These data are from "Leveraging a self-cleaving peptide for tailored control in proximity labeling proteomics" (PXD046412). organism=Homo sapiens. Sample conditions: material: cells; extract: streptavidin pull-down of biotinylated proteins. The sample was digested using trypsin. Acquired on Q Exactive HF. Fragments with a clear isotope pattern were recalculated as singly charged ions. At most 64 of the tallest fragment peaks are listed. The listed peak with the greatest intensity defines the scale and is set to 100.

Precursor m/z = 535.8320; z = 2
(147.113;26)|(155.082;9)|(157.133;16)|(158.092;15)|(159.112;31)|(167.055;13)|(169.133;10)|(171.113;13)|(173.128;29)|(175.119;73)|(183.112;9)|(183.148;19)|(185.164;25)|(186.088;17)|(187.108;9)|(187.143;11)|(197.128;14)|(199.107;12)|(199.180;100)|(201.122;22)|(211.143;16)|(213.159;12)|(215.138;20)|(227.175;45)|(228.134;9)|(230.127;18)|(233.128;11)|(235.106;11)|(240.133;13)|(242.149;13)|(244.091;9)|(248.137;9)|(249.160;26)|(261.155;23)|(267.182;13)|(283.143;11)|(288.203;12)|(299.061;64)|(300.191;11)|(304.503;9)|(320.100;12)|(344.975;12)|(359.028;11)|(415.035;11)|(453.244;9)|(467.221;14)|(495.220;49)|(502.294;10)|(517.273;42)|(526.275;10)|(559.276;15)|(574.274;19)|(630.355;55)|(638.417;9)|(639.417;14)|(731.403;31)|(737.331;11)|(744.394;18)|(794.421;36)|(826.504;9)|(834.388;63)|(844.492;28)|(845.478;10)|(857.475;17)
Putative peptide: LILTGAGALNK, probability 0.99
Modifications: none
Elemental formula: C48H87N13O14
Monoisotopic mass: 1069.6495 Da
Error: -0.1 ppm
Share of listed intensity explained: 26%
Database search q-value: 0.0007
From protein: Acetyl-CoA carboxylase 1 (ACACA, Q13085)
Protein's organism: Homo sapiens
Precursor neutral mass: 1069.649 Da
Specificity: one end was not made by the enzyme
Identified fragments: [(147.11, "y1+"), (261.16, "y2+"), (502.29, "y5+"), (630.36, "y7+"), (731.40, "y8+"), (844.49, "y9+"), (227.18, "b2+"), (199.18, "a2+"), (186.09, "int GAG"), (242.15, "int GAL")]